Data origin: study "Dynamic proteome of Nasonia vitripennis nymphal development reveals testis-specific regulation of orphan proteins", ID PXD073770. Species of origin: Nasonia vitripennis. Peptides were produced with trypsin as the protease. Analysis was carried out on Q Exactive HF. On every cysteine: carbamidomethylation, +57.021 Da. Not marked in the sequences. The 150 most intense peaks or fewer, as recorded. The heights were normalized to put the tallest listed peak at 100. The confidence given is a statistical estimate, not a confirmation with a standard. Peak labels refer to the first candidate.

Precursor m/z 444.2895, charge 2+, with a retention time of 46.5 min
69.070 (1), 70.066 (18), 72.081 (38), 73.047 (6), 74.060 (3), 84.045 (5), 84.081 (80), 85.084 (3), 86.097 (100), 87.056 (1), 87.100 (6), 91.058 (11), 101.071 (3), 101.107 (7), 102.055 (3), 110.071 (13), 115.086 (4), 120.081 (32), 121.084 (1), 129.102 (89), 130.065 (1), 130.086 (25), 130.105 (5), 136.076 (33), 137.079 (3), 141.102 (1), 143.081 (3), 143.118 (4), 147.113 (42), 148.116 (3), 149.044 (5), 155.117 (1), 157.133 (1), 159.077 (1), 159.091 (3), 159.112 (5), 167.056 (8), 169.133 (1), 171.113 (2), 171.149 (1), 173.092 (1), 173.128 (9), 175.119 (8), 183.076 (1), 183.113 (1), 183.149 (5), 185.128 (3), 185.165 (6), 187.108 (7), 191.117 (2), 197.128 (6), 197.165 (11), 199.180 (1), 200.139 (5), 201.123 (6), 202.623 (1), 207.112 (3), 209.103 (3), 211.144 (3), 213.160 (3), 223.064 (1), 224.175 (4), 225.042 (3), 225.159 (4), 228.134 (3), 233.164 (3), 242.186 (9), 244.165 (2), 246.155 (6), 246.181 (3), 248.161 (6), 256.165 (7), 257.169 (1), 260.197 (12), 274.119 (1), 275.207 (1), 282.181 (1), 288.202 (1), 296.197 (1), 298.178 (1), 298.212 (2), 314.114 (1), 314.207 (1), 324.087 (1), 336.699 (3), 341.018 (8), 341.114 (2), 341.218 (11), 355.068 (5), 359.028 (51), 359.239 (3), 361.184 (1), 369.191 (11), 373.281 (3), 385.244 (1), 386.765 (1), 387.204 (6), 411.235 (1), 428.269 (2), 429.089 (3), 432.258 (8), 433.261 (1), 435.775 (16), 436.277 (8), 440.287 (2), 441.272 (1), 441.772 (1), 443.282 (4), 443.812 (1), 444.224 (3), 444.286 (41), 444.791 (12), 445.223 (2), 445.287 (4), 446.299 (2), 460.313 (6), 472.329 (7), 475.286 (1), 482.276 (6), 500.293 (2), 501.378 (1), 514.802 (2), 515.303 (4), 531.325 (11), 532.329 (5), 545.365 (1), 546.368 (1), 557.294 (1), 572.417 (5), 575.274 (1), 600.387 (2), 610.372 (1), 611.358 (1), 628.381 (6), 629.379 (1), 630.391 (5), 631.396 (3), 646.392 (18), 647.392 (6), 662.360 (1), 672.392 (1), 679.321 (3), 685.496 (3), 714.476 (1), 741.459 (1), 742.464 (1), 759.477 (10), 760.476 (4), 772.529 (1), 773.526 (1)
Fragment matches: y1 at 147.113; y2 at 260.197; y3 at 373.281; y4 at 460.313; y5 at 646.392; y6 at 759.477; b2 at 242.186; b3 at 428.269; b4 at 515.303; b5 at 628.381; b6 at 741.459; y1-18 at 129.102; y1-17 at 130.086; b2-18 at 224.175; b2-17 at 225.159; b3-17 at 411.235; b5-18 at 610.372; b5-17 at 611.358; a1 at 101.107; a5 at 600.387; p-17^2 at 435.775; p^2 at 444.286; internal SII-18 at 296.197; internal SII at 314.207; internal LWS-18 at 369.191; internal LWS at 387.204; imm K-17 at 84.081; imm L/I at 86.097; imm W at 159.091; imm K-17+i at 85.084; imm L/I+i at 87.100; y1-18+i at 130.105; y1+i at 148.116; p-17^2+i at 436.277; p^2+i at 444.791; b5+i at 629.379; y5+i at 647.392; y6+i at 760.476
Shortlist:
* KLWSIIK (confidence 99%)
Theoretical neutral mass: 886.5640 Da; Precursor error: +0.5 ppm; Intensity explained: 51%; Cleavages seen: 6 of 6; Protein: Upstream activation factor subunit spp27 (A0A7M7GD48); Position in protein: 216-222; Organism: Nasonia vitripennis; Measured neutral mass: 886.564 Da
Looks chimeric with: AALVVGSLR (2+, m/z 443.28): b2 at 143.081; y1 at 175.119; b3 at 256.165; y2 at 288.202; y4 at 432.258; y5 at 531.325; y6 at 630.391